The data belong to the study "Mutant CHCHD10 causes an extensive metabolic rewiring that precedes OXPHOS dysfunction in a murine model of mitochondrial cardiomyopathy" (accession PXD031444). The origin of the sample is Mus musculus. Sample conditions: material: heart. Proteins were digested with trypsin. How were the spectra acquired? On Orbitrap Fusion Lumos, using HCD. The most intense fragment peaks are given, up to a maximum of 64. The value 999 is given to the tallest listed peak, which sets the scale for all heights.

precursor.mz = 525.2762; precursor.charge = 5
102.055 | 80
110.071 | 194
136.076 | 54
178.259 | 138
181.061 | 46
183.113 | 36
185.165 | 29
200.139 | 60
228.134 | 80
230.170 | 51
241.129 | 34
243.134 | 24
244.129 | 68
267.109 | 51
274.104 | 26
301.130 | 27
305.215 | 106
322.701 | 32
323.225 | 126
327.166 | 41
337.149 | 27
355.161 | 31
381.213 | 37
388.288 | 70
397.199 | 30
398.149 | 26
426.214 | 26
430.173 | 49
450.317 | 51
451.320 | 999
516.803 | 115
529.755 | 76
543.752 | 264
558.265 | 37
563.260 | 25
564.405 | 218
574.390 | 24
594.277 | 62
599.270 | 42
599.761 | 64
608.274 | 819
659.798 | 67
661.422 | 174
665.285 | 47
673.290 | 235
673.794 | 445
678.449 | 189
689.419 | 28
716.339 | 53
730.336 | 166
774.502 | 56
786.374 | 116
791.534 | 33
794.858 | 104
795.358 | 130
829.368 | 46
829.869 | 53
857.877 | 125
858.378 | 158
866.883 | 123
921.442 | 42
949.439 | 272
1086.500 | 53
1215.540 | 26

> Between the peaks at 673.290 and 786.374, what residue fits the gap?
The gap comes to 113.084. The residue that fits is leucine or isoleucine (L/I), residue mass 113.084.

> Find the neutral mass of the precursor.
2621.345 Da, i.e. (m/z − 1.00728) × 5.

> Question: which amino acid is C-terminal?
Lysine (K)

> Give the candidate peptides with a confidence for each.
TREGNDLYHEMIESGVINLK[+304.2071]
Confidence in the match: high, 99%

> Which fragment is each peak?
102.055 → imm. E
110.071 → imm. H
136.076 → imm. Y
200.139 → int(IN-CO)
228.134 → int(IN)
241.129 → b(2)-NH3
243.134 → int(IE)
244.129 → int(SGV)
267.109 → int(HE)
274.104 → int(ESG)
301.130 → int(YH)
305.215 → cleaved tag
337.149 → b(6)++
398.149 → int(HEM)
426.214 → b(4)-H2O
430.173 → int(YHE)
451.320 → y(1)
543.752 → b(9)++
558.265 → b(5)
564.405 → y(2)
599.270 → b(10)-H2O++
599.761 → b(10)-NH3++
608.274 → b(10)++
661.422 → y(3)-NH3
665.285 → b(11)-NH3++
673.290 → b(6)
673.794 → b(11)++
678.449 → y(3)
730.336 → b(12)++
774.502 → y(4)-NH3
786.374 → b(7)
791.534 → y(4)
794.858 → b(13)++
795.358 → b(13)++ 13C
829.368 → b(14)-H2O++
829.869 → b(14)-H2O++ 13C
857.877 → b(15)-H2O++
858.378 → b(15)-NH3++
866.883 → b(15)++
921.442 → a(8)
949.439 → b(8)
1086.500 → b(9)
1215.540 → b(10)

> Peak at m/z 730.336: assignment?
Ion b(12)++ is the peak at m/z 730.336: the first 12 residues (TREGNDLYHEMI), charge 2+.

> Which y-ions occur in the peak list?
y1, y2, y3 and y4.

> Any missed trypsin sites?
1, on the C-terminal side of R2.

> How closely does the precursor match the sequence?
theoretical_mz=525.2762; error=+0.1 ppm.